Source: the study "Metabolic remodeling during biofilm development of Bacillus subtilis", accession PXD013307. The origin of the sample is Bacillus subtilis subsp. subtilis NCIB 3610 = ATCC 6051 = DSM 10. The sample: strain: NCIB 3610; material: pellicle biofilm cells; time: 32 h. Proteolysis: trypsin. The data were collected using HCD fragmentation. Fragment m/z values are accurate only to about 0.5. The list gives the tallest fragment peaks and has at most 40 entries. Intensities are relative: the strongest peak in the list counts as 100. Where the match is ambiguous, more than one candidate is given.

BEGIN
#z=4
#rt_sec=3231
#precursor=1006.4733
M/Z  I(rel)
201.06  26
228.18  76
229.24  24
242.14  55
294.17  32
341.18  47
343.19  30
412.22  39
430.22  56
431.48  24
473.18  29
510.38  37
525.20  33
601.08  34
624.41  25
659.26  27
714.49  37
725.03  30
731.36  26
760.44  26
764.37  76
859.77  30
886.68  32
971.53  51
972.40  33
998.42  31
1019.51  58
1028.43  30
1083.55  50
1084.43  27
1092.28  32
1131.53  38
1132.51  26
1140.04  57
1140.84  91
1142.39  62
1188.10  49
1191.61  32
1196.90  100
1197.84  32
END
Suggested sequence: VKIPYEPENEGDELQVQIAVDDADHSISDTYEEFK 90%
Modifications: none
Formula: C176H264N42O66
Calculated mass: 4021.8593 Da
Explained intensity: 20%
Cleavages seen: 7 of 34
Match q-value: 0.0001
Protein match: Serine/threonine-protein kinase PrkC (prkC, O34507)
Location: 573-607
Protein's organism: Bacillus subtilis
Stretches of unproven order: V1-K2, P4-V16, A19-S26, I27-E33, F34-K35
Fragment matches:
228.18 → b2+
294.17 → y2+
341.18 → b3+
971.53 → y17++
1028.43 → y18++
1092.28 → y19++
1131.53 → y9+
1132.51 → y9+ M+1